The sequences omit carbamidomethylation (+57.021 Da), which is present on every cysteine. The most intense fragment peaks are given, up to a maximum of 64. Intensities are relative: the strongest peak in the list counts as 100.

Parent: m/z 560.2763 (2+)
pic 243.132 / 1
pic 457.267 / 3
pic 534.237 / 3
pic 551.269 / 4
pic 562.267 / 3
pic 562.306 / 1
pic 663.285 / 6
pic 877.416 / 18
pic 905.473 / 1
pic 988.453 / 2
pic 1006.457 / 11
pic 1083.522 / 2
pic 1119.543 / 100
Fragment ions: 534.237 -> y4, 663.285 -> y5, 877.416 -> y6, 1006.457 -> y7, 243.132 -> b2, 457.267 -> b3, 988.453 -> y7-18, 551.269 -> precursor-18^2+, 1119.543 -> precursor
Sequence: IEK(hib)EEEEK
Assignment confidence: 0.90
Could also be: none close
Modifications: hydroxyisobutyrylation on K3
Matched intensity: 95%
Bond coverage: 4 of 7
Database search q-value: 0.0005
Protein: Golgi resident protein GCP60 (Acbd3, Q8BMP6)
Residues: 178-185
Precursor neutral mass: 1118.538 Da

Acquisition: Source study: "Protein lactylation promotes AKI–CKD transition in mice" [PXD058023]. Sampled organism(s): Mus musculus. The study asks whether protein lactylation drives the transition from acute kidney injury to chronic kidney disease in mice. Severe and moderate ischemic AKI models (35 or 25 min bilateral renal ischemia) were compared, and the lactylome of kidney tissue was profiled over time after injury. Conditions of this sample: material: kidney. For digestion, trypsin was used. Acquired on timsTOF Pro. Peaks come from MaxQuant's processed lists, in which most multiply charged fragments are given as 1+.